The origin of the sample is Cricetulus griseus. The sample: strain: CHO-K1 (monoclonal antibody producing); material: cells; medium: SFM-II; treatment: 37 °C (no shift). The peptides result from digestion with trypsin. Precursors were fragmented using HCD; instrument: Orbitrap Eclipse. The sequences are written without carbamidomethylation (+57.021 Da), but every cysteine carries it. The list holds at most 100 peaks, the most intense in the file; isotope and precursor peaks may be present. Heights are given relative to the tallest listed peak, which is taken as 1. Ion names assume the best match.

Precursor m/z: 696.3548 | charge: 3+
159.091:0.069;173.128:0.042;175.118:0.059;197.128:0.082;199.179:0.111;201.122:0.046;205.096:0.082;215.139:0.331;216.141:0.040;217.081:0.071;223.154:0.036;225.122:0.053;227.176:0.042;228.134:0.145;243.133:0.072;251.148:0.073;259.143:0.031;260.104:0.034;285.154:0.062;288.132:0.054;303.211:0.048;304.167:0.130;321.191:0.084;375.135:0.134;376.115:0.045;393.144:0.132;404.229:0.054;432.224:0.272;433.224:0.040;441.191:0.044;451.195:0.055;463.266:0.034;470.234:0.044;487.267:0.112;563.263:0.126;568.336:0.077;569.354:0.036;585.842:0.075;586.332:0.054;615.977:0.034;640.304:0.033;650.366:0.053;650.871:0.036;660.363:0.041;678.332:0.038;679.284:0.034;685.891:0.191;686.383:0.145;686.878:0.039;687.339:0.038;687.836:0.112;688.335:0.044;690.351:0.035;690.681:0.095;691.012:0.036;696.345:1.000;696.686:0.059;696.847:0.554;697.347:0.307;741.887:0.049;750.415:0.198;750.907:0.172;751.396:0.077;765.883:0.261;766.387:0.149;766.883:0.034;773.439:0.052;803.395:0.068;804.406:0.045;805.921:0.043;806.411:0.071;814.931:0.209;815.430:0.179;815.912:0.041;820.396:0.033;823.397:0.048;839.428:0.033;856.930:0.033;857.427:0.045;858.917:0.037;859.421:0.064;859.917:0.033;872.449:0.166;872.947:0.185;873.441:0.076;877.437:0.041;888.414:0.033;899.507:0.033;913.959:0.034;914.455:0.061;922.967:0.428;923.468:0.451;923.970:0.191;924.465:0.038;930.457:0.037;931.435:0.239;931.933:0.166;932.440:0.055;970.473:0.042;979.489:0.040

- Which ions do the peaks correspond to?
  215.139: a2
216.141: a2+i
225.122: b2-H2O
243.133: b2
303.211: y2
441.191: b4-H2O
585.842: y9^2
650.366: y10^2
650.871: y10^2+i
660.363: y5
685.891: y11^2
690.351: p-H2O^3
690.681: p-NH3^3
691.012: p-NH3^3+i
741.887: y12-NH3^2
750.415: y12^2
773.439: y6
805.921: y13-H2O^2
806.411: y13-NH3^2
814.931: y13^2
815.430: y13^2+i
872.449: y14^2
872.947: y14^2+i
873.441: y14^2+2i
913.959: y15-H2O^2
914.455: y15-NH3^2
922.967: y15^2
923.468: y15^2+i
923.970: y15^2+2i
924.465: y15^2+3i
979.489: y16^2

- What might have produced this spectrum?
  ELTDEEAERLQLEIDRK, probability 99%

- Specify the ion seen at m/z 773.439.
  The ion at m/z 773.439 is y6, corresponding to the last 6 residues (LEIDRK), charge 1+.

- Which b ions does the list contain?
  b2.